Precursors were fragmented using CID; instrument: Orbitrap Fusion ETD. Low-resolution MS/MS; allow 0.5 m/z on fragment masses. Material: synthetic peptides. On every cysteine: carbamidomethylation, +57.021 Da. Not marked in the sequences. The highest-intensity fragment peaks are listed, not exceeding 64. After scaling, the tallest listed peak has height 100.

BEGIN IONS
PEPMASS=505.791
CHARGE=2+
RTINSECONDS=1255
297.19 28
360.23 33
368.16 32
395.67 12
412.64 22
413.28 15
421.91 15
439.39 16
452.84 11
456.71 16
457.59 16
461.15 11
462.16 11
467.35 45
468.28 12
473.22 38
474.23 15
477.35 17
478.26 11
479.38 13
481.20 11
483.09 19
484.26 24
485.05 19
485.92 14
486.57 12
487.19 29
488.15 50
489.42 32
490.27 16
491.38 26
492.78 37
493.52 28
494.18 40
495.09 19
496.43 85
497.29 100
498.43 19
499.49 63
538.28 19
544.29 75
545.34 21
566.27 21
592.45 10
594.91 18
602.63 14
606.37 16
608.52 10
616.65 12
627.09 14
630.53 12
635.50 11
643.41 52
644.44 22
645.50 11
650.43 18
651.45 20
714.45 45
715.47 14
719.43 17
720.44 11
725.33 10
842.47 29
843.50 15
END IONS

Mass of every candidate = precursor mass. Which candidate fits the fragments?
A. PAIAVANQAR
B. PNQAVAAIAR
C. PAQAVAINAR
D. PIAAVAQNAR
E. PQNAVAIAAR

Choice C, PAQAVAINAR.

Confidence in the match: secure
Identified fragments: b3 (297.19); y3 (360.23); b4 (368.16); y8(2+) (421.91); b5 (467.35); b5 13C (468.28); y4 (473.22); y4 13C (474.23); b6 (538.28); y5 (544.29); y5 13C (545.34); y6 (643.41); y6 13C (644.44); b7 (651.45); y7 (714.45); y7 13C (715.47); y8 (842.47); y8 13C (843.50)